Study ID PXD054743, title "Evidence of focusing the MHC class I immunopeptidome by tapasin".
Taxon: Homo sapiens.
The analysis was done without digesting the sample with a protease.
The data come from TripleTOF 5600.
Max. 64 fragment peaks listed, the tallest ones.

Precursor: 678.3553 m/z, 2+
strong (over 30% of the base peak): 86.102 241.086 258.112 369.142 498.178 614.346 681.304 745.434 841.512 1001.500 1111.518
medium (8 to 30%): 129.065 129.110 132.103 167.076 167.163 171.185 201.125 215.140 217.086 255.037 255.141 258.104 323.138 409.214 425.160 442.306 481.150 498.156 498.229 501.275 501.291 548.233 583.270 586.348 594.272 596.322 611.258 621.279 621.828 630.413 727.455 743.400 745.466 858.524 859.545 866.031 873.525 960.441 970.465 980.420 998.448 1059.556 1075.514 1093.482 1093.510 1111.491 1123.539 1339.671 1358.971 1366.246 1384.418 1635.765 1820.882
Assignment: [Gln->pyro-Glu]-QEQEIDGKSLLL (very high, 99%)
Modified residues: cyclisation to pyroglutamate on the N-terminus
Chemical formula: C59H98N14O22
Monoisotopic mass: 1354.6980 Da
Share of listed intensity explained: 40%
Bond coverage: 8 of 11
Observed mass: 1354.696 Da
Fragment assignments: [(369.142, "b3"), (498.178, "b4"), (841.512, "y8-NH3"), (745.434, "y7"), (241.086, "b2"), (1111.518, "b10"), (980.420, "b9-H2O"), (611.258, "b5"), (481.150, "b4-NH3"), (583.270, "a5"), (630.413, "y6"), (998.448, "b9"), (132.103, "y1"), (1093.510, "b10-H2O"), (858.524, "y8")]